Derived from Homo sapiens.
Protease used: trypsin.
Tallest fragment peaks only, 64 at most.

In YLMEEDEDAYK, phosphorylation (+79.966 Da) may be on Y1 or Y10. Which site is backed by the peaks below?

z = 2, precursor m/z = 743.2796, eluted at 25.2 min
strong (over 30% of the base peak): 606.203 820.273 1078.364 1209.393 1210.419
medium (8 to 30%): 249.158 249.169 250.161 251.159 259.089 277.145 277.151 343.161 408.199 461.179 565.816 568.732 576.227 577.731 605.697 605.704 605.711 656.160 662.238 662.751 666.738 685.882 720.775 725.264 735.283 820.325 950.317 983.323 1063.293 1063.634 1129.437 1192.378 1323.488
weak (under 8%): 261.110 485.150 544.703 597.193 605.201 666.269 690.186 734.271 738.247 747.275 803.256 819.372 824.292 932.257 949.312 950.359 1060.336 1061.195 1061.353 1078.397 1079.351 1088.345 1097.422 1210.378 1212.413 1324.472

The answer is Y10, corresponding to YLMEEDEDAY(ph)K. The assignment to Y10 agrees with y(6) at 820.273, y(8) at 1078.364 and y(9) at 1209.393, while the assignment to Y1 does not.

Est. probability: 99%
Fragment assignments: 1209.39 = y(9), 820.27 = y(6), 1078.36 = y(8), 408.20 = b(3), 277.15 = b(2), 461.18 = y(3), 249.16 = a(2), 605.70 = y(9)++ isotope, 1192.38 = y(9)-NH3, 734.27 = precursor-H2O++, 605.20 = y(9)++, 1060.34 = y(8)-H2O, 803.26 = y(6)-NH3, 1078.40 = b(9)-H2O, 666.27 = b(5), 949.31 = y(7)